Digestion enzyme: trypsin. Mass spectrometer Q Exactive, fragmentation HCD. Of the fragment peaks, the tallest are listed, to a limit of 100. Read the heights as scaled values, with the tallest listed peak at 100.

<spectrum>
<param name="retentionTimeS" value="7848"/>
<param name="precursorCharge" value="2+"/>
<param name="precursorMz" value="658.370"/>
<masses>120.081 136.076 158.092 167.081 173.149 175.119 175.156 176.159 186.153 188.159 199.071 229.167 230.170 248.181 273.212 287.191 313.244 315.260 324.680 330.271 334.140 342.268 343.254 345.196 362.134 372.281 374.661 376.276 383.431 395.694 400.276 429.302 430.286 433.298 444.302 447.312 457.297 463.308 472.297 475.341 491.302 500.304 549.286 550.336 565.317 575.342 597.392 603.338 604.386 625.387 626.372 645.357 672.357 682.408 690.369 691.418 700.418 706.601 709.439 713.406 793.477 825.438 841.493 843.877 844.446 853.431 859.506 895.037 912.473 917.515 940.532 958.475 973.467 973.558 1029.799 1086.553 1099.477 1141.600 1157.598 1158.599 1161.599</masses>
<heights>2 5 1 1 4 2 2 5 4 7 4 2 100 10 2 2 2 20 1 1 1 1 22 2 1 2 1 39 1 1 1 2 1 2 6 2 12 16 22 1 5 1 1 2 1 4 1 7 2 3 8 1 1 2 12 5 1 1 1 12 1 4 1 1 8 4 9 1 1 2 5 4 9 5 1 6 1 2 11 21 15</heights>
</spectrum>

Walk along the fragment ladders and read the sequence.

Charge 2+ and m/z 658.370 put the neutral mass of the precursor at 1314.725 Da.

y series (read from the C-terminus; start 19.018, water plus a proton):
y1 376.276: +357.258 = K(+229.16)
y2 463.308: +87.032 = S
y3 626.372: +163.064 = Y
y4 713.406: +87.034 = S
y5 844.446: +131.040 = M
End of the y ladder to MH+: 471.29 = maybe E + L/I, after taking off the terminal +229.16; order not shown

b ladder, starting at 1.007 for a proton, read from the N-terminus:
b1 343.254: +342.247 = L/I with the terminal +229.16
b2 472.297: +129.043 = E
b3 603.338: +131.041 = M
b4 690.369: +87.031 = S
b5 853.431: +163.062 = Y
Beyond the last b ion, up to the whole peptide (MH+, less water): 444.29 = maybe K(+229.16) + S; order not shown

Peptide match [TMT6plex]-LEMSYSK[TMT6plex]; calc. mass 1314.726 Da. The masses do not tell L from I, so that choice is not read from the ladders.

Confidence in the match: near certain, 99%
Annotation:
136.076 imm. Y
230.170 whole tag
315.260 a1
343.254 b1
376.276 y1
444.302 a2
463.308 y2
472.297 b2
575.342 a3
603.338 b3
626.372 y3
672.357 b4-H2O
690.369 b4
713.406 y4
825.438 a5
844.446 y5
853.431 b5
Another precursor seems to contribute: [TMT6plex]-INPASLDK[TMT6plex] (2+), giving b2 457.297, y2 491.302, y3 604.386, b4 625.387, y4 691.418, y6 859.506, b7 940.532, y7 973.558